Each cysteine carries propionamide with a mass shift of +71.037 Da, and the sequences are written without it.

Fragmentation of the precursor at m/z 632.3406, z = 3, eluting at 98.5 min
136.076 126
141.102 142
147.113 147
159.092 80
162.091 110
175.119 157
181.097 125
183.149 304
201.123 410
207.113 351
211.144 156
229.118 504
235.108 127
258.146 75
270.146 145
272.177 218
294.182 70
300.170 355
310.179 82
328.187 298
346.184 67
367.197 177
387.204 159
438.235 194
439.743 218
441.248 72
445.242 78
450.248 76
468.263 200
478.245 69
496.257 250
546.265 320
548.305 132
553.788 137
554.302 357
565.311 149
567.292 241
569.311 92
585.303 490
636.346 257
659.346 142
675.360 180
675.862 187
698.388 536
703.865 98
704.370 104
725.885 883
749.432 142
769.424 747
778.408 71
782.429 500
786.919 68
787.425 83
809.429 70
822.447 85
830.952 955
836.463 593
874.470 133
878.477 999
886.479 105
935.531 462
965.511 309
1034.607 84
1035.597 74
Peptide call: no reliable match

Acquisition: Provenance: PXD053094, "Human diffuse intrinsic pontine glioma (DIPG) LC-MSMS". Origin (species): Homo sapiens. Sample conditions: material: anti-Flag immunoprecipitate from whole-cell lysate; extract: Flag affinity pull-down, SDS-PAGE gel bands. The protease here was trypsin. MS instrument: Q Exactive HF | fragmentation: HCD.